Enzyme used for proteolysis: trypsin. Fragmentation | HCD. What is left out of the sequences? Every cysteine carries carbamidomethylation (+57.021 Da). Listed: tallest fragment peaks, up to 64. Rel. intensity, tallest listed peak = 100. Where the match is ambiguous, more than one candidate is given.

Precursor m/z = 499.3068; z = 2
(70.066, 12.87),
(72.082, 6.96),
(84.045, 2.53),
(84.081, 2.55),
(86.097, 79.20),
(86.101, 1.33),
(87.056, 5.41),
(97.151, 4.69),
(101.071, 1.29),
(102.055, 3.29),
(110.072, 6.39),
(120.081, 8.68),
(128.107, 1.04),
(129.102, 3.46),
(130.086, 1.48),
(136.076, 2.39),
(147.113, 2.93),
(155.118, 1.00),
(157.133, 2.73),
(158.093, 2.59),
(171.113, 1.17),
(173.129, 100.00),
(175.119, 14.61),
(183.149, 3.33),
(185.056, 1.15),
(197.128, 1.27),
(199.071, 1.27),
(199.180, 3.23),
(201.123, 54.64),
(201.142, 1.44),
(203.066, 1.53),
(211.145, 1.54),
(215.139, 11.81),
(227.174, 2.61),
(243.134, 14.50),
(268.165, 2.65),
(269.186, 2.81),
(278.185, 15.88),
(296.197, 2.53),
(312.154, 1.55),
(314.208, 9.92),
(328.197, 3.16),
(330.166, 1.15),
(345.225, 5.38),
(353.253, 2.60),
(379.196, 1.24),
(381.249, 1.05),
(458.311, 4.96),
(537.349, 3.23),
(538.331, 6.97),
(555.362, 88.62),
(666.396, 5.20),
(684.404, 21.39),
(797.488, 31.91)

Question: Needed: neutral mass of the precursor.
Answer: 996.599 Da, obtained as 2 × (m/z − 1.00728).

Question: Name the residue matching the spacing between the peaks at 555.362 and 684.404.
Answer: The separation is 129.042, consistent with glutamate (E) at residue mass 129.043.

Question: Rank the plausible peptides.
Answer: SLLEPLGLR
Reliability: high

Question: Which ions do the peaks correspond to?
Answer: {"imm P": 70.066, "imm E-H2O": 84.045, "imm L/I": 86.097, "imm E": 102.055, "y1-NH3": 158.093, "int(LG)": 171.113, "a2": 173.129, "y1": 175.119, "int(PL-CO)": 183.149, "int(LL-CO)": 199.180, "b2": 201.123, "int(PL)": 211.145, "int(LE-CO)": 215.139, "int(LL)": 227.174, "int(LE)": 243.134, "int(PLG)": 268.165, "y5(2+)": 278.185, "b3-H2O": 296.197, "b3": 314.208, "y3-NH3": 328.197, "y3": 345.225, "int(PLGL)": 381.249, "y4": 458.311, "y5-NH3": 538.331, "y5": 555.362, "y6-H2O": 666.396, "y6": 684.404, "y7": 797.488}

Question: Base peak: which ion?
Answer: Identity of m/z 173.129: a2 - the first 2 residues (SL), charge 1+, minus CO.